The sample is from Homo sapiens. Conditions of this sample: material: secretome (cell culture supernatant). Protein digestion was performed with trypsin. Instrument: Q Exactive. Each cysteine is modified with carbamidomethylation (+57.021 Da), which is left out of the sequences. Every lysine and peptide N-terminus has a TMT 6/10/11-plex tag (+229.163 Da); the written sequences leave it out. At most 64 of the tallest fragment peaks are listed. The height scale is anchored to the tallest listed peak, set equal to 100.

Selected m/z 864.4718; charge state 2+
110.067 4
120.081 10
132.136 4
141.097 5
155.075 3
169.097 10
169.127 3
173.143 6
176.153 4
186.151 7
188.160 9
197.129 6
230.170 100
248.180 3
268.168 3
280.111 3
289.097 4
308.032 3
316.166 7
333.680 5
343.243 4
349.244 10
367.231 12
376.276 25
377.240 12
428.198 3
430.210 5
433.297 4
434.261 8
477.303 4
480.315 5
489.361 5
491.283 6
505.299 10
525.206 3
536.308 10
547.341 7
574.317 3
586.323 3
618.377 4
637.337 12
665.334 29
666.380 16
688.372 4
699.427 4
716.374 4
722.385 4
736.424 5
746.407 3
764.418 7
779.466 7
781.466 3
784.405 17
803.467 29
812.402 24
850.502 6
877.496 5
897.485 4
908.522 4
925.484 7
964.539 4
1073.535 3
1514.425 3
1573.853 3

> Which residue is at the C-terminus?
Lysine, symbol K.

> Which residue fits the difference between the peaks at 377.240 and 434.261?
Between the peaks lies a gap of 57.021, matching glycine (G), for which the residue mass is 57.021.

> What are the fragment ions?
immonium F = 120.08 | cleaved tag = 230.17 | internal IPG = 268.17 | internal GAC = 289.10 | a1 = 349.24 | y1 = 376.28 | b1 = 377.24 | internal PGLC = 428.20 | b2 = 434.26 | a3 = 477.30 | b3 = 505.30 | y2 = 536.31 | a4 = 637.34 | b4 = 665.33 | a5 = 784.41 | y5 = 803.47 | b5 = 812.40 | a6 = 897.49 | b6 = 925.48

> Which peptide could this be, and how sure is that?
FGACFIPGLCK
Probability correct: 99%
Could also be: none close